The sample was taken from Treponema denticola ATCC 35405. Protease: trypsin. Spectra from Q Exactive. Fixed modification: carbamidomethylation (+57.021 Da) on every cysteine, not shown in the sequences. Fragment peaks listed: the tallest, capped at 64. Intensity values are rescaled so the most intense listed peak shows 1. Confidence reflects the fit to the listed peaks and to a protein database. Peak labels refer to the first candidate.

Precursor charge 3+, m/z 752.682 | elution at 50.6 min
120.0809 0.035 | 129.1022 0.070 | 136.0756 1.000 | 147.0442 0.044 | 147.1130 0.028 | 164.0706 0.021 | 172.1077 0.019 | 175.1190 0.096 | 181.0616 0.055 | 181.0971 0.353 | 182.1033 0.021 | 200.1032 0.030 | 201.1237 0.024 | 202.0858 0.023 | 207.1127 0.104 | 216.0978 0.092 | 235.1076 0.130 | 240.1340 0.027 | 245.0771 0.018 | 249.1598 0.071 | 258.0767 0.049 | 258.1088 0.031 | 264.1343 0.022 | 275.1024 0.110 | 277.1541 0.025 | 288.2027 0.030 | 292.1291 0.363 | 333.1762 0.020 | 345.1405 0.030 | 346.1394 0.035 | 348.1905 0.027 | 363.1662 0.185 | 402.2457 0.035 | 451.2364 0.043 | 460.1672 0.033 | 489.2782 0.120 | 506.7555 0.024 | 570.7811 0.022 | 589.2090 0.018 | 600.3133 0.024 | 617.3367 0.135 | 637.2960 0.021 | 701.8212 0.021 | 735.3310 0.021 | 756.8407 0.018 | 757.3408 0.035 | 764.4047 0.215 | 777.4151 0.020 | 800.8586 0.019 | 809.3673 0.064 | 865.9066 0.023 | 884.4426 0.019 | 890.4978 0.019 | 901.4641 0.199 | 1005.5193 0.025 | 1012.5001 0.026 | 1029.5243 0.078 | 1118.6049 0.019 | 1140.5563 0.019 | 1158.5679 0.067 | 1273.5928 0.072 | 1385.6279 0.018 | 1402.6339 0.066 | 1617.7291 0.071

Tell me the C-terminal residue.
R, that is, arginine.

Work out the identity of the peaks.
175.1190 [y1 +R], 288.2027 [y2 +I], 402.2457 [y3 +N], 489.2782 [y4 +S], 617.3367 [y5 +Q], 764.4047 [y6 +F], 901.4641 [y7 +H], 451.2364 [y7(2+)], 1029.5243 [y8 +Q], 1158.5679 [y9 +E], 1273.5928 [y10 +D], 637.2960 [y10(2+)], 1402.6339 [y11 +E], 701.8212 [y11(2+)], 1617.7291 [y13 +SQ], 809.3673 [y13(2+)], 865.9066 [y14(2+) +I], 292.1291 [b2 +YQ], 363.1662 [b3 +A], 600.3133 [y5-NH3], 884.4426 [y7-NH3], 1012.5001 [y8-NH3], 506.7555 [y8-NH3(2+)], 1140.5563 [y9-H2O], 570.7811 [y9-H2O(2+)], 756.8407 [y12-H2O(2+)], 757.3408 [y12-NH3(2+)], 800.8586 [y13-NH3(2+)], 275.1024 [b2-NH3], 346.1394 [b3-NH3], 264.1343 [a2], 172.1077 [QA-CO internal], 200.1032 [QA internal], 201.1237 [IS internal], 207.1127 [AY-CO internal], 216.0978 [SQ internal], 235.1076 [AY internal], 245.0771 [ED internal], 249.1598 [YI-CO internal], 258.1088 [QE internal], 277.1541 [YI internal], 345.1405 [SQE internal], 348.1905 [AYI internal], 460.1672 [SQED internal], 120.0809 [imm. F], 136.0756 [imm. Y]

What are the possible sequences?
#1 YQAYISQEDEQHFQSNIR, 0.99

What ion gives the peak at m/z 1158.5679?
That's y9 at m/z 1158.5679, in other words the last 9 residues (EQHFQSNIR), charge 1+.

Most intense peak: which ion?
Ion: imm. Y. m/z: 136.0756. Corresponds to the immonium ion of tyrosine.

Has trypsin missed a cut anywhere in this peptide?
None were missed.